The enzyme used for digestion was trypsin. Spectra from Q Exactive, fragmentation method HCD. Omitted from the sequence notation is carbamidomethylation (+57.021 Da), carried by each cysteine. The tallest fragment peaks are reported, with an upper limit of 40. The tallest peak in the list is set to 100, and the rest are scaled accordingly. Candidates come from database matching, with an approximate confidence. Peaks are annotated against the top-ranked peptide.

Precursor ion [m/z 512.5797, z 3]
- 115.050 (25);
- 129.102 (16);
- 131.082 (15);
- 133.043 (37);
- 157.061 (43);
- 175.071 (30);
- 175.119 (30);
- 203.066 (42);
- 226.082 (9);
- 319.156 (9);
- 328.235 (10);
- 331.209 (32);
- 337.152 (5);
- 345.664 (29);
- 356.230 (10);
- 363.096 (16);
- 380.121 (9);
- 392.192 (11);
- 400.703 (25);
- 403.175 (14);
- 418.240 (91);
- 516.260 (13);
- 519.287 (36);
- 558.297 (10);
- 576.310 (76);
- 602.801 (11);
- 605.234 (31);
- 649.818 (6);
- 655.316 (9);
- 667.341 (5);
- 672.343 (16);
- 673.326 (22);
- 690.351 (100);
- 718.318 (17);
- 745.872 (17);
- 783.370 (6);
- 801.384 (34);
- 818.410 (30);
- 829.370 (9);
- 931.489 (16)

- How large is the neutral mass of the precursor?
  By the relation M = (m/z − 1.00728) × 3, M is 1534.717 Da.

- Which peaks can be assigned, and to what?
  133.043 immonium C(cam); 175.071 a2; 175.119 y1; 203.066 b2; 328.235 internal K(+114.04)I-CO; 331.209 y3; 356.230 internal K(+114.04)I; 363.096 b3; 400.703 y8-H2O++; 403.175 internal CK(+114.04); 418.240 y4; 516.260 internal CK(+114.04)I; 519.287 y5; 558.297 y6-H2O; 576.310 y6; 605.234 b4; 667.341 y11++; 672.343 y7-H2O; 673.326 y7-NH3; 690.351 y7; 718.318 b5; 801.384 y8-NH3; 818.410 y8; 931.489 y9

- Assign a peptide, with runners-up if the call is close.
  SDCK(+114.04)IQNGTSGVR
ID confidence: confident, 99%

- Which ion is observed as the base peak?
  Ion y7 is the peak at m/z 690.351: the last 7 residues (NGTSGVR), charge 1+.

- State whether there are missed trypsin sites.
  The peptide contains none.

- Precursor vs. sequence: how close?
  Expected m/z 512.5792; deviation +1.0 ppm.